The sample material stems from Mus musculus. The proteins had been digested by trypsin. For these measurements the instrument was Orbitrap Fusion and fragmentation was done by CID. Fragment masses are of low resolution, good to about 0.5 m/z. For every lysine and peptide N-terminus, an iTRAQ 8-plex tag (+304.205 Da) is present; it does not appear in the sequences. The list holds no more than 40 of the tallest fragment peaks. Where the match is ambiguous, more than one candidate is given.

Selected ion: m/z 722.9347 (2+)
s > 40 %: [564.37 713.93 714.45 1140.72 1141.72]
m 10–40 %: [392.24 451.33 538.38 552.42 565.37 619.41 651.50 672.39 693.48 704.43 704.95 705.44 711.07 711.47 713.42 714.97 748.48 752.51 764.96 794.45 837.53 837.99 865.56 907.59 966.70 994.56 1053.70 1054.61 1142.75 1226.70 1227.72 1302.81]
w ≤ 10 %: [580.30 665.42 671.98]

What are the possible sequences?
{"SSTLTLSK": "fairly confident"}

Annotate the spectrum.
b1 = 392.24, y1 or a2 = 451.33, y2 = 538.38, a3 = 552.42, b3 = 580.30, y3 = 651.50, a4 = 665.42, b4 = 693.48, p-H2O++ = 713.93, y4 = 752.51, b5 = 794.45, y5 = 865.56, b6 = 907.59, y6 = 966.70, b7 = 994.56, y7 = 1053.70, y7 isotope = 1054.61

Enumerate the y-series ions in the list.
y2, y3, y4, y5, y6 and y7.